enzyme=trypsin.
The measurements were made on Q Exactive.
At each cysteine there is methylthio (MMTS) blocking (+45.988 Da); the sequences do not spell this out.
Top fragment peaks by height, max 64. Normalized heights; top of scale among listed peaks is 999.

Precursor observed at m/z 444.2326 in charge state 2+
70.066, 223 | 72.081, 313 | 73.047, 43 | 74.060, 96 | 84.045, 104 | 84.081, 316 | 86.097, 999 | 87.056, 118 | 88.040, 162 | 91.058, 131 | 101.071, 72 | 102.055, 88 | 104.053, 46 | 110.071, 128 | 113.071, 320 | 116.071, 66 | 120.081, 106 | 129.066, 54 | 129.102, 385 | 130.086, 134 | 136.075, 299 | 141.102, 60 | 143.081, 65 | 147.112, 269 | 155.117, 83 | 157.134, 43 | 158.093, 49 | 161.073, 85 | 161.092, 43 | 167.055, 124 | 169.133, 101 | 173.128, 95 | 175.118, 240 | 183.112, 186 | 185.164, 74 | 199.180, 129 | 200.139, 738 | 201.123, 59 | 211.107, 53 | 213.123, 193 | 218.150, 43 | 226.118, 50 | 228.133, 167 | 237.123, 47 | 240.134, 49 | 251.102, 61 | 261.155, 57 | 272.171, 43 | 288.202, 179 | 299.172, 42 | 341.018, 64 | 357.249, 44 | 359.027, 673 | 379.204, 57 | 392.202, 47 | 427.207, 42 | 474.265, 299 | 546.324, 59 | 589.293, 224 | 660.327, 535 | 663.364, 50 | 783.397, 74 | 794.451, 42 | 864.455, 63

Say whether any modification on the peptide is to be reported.
Nope.

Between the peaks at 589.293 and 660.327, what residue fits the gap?
Difference 71.034, in line with alanine (A) (residue mass 71.037).

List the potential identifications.
NLADGEIR
Confidence in the match: 0.99

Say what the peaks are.
175.118 is y1 | 288.202 is y2 | 474.265 is y4 | 589.293 is y5 | 660.327 is y6 | 228.133 is b2 | 299.172 is b3 | 158.093 is y1-NH3 | 211.107 is b2-NH3 | 87.056 is a1 | 200.139 is a2 | 84.045 is immonium E-H2O | 86.097 is immonium L/I | 88.040 is immonium D | 102.055 is immonium E

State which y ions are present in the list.
y1, y2, y4, y5 and y6.

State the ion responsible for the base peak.
m/z 86.097 is labelled immonium L/I, which refers to the immonium ion of leucine or isoleucine.

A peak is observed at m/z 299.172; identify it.
You are looking at b3 at m/z 299.172, which corresponds to the first 3 residues (NLA), charge 1+.

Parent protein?
Phospholipid-transporting ATPase DNF1 (DNF1, P32660), residues 489 to 496.